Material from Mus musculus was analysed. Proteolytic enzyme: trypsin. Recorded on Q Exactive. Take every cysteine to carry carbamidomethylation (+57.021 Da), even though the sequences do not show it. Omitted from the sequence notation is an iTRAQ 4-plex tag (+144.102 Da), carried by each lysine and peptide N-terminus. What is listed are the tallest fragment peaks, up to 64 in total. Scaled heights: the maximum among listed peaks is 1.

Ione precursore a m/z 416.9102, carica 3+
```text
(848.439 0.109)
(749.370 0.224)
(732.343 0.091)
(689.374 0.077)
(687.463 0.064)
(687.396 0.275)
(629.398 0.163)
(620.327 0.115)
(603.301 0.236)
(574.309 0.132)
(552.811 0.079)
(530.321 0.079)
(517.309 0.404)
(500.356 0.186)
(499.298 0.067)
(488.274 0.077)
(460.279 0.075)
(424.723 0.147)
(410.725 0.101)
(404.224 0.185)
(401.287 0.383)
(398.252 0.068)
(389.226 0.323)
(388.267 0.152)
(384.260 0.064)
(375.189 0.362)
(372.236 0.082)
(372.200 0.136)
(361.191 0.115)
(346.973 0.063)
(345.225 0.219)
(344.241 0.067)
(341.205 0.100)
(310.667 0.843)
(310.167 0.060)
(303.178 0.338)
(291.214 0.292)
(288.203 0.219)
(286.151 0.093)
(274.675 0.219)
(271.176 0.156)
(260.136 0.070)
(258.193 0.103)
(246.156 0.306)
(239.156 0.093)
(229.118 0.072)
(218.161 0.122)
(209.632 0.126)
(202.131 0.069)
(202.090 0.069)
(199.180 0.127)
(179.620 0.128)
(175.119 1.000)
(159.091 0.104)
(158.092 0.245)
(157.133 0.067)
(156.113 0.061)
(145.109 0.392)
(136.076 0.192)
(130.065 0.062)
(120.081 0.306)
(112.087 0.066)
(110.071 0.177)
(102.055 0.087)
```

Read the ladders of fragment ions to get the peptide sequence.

With m/z 416.9102 and charge 3+, the precursor has a neutral mass of 1247.709 Da.

Beginning at water plus a proton (19.018), read the y ions from the C-terminus:
y1 175.119: +156.101 = R
y2 288.203: +113.084 = L/I
y3 401.287: +113.084 = L/I
y4 500.356: +99.069 = V
y5 629.398: +129.042 = E
The last y ion falls 619.32 short of MH+, which corresponds to a gap of unknown composition

b ladder (N-terminus first), start = proton (1.007):
b1 202.131: +201.124 = G with the terminal +144.10
b ion 620.327: +418.196 = a gap of unknown composition
b ion 749.370: +129.043 = E
b ion 848.439: +99.069 = V
MH+ minus water minus the last b ion: 382.27 = a gap of unknown composition

So far the sequence reads G[418.196]EVLLR, with masses in place of the unread parts. Read L as L or I.

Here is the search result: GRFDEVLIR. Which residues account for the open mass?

- RFD: calculated 418.196, observed 418.196
Total: 1247.711 Da calculated, 1247.709 Da from the precursor.

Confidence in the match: very strong
Matched peaks:
mz,ion
175.119,y1
288.203,y2
401.287,y3
500.356,y4
629.398,y5
202.131,b1
179.620,b2^2
620.327,b4
310.667,b4^2
749.370,b5
375.189,b5^2
848.439,b6
424.723,b6^2
158.092,y1-NH3
271.176,y2-NH3
384.260,y3-NH3
341.205,b2-NH3
488.274,b3-NH3
603.301,b4-NH3
732.343,b5-NH3
229.118,internal EV
102.055,immonium E
112.087,immonium R-NH3
120.081,immonium F
145.109,cleaved tag